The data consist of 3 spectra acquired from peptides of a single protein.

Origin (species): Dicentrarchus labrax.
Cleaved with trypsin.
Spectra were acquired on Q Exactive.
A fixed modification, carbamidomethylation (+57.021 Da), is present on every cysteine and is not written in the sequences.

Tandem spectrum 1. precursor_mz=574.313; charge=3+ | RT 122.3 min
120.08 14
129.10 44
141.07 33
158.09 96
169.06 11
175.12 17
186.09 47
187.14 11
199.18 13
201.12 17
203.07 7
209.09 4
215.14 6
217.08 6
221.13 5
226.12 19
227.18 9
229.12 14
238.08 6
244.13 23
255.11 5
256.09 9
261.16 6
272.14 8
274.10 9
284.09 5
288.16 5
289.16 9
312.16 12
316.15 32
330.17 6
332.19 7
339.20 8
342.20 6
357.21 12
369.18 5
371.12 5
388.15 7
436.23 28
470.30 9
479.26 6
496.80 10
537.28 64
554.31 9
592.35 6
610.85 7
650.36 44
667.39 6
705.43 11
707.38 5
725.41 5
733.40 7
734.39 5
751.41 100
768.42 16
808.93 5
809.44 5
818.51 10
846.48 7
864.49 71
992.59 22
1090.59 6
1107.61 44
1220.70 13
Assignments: 175.12: y1+, 289.16: y2+, 436.23: y3+, 537.28: y4+, 650.36: y5+, 751.41: y6+, 864.49: y7+, 992.59: y8+, 496.80: y8++, 1107.61: y9+, 554.31: y9++, 1220.70: y10+, 610.85: y10++, 667.39: y11++, 768.42: y13++, 186.09: b2+, 388.15: b4+, 272.14: y2-NH3+, 733.40: y6-H2O+, 846.48: y7-H2O+, 1090.59: y9-NH3+, 169.06: b2-NH3+, 255.11: b3-H2O+, 256.09: b3-NH3+, 371.12: b4-NH3+, 158.09: a2+, 187.14: internal-LT-CO, 199.18: internal-II-CO, 201.12: internal-DI-CO, 203.07: internal-SD, 215.14: internal-LT, 227.18: internal-II, 229.12: internal-DI, 244.13: internal-DK, 274.10: internal-ASD, 316.15: internal-SDI, 342.20: internal-DII, 357.21: internal-IDK, 470.30: internal-IIDK, 120.08: Imm-F
Shortlist:
- NASDIIDKLTLTFNR	secure, 99%
Probable co-eluting peptide: DTIILIFANK [z=2] - 217.08: b2+, 261.16: y2+, 330.17: b3+, 332.19: y3+, 479.26: y4+, 592.35: y5+, 705.43: y6+, 818.51: y7+

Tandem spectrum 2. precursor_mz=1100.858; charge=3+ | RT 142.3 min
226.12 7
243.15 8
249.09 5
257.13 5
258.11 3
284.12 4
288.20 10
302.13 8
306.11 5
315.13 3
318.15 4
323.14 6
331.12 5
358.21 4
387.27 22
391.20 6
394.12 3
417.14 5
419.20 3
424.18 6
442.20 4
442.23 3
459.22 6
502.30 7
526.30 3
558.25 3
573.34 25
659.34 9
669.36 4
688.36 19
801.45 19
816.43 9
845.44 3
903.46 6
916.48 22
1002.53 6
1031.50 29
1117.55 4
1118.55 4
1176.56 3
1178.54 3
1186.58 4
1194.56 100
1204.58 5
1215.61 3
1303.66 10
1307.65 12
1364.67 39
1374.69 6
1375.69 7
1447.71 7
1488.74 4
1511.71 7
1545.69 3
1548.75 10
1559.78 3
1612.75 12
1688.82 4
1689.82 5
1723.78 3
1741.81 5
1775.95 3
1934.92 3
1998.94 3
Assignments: 288.20: y2+, 387.27: y3+, 502.30: y4+, 573.34: y5+, 688.36: y6+, 801.45: y7+, 916.48: y8+, 1031.50: y9+, 1194.56: y10+, 1307.65: y11+, 1364.67: y12+, 1511.71: y13+, 1612.75: y14+, 331.12: b3+, 459.22: b4+, 669.36: b6+, 816.43: b7+, 903.46: b8+, 1002.53: b9+, 1117.55: b10+, 1204.58: b11+, 1303.66: b12+, 1374.69: b13+, 1488.74: b14+, 1559.78: b15+, 1688.82: b16+, 1176.56: y10-H2O+, 1447.71: y13-CH4SO+, 1548.75: y14-CH4SO+, 1723.78: y15-H2O+, 442.20: b4-NH3+, 1186.58: b11-H2O+, 243.15: internal-NK, 249.09: internal-TM[Oxidation], 257.13: internal-ANA, 284.12: internal-SVD-H2O, 302.13: internal-SVD, 306.11: internal-TM[Oxidation]G, 315.13: internal-NAE, 318.15: internal-M[Oxidation]GI, 358.21: internal-PLF, 394.12: internal-YDD, 419.20: internal-TM[Oxidation]GI, 659.34: internal-PLFSVD, 1118.55: b10+ M+1, 1375.69: b13+ M+1, 1689.82: b16+ M+1
Shortlist:
- TDNKPLFSVDSVANAETM[Oxidation]GIYDDIDADVLR	secure, 99%

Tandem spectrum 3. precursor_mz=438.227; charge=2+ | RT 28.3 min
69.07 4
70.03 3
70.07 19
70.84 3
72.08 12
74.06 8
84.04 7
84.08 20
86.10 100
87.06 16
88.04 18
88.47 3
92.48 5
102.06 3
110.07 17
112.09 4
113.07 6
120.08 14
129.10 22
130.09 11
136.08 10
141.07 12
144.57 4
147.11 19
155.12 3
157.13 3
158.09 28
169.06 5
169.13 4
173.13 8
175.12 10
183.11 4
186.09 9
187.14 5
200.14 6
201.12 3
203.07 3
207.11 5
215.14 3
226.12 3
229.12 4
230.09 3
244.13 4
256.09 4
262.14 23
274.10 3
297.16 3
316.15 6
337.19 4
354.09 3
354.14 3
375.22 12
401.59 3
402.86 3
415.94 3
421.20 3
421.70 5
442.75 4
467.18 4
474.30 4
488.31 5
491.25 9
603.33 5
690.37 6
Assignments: 147.11: y1+, 262.14: y2+, 375.22: y3+, 488.31: y4+, 603.33: y5+, 690.37: y6+, 186.09: b2+, 129.10: y1-H2O+, 130.09: y1-NH3+, 244.13: y2-H2O+, 169.06: b2-NH3+, 256.09: b3-NH3+, 87.06: a1+, 158.09: a2+, 201.12: internal-DI-CO, 203.07: internal-SD, 229.12: internal-DI, 274.10: internal-ASD, 316.15: internal-SDI, 84.08: Imm-K-NH3, 86.10: Imm-L/I, 88.04: Imm-D
Shortlist:
- NASDIIDK	secure, 99%

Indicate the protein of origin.
ATP synthase subunit gamma (atp5f1c, A0A8C4IM61).

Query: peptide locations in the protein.
TDNKPLFSVDSVANAETMGIYDDIDADVLR (194-223), NASDIIDK (259-266), NASDIIDKLTLTFNR (259-273).

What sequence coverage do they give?
15%, that is 45 of 294 residues.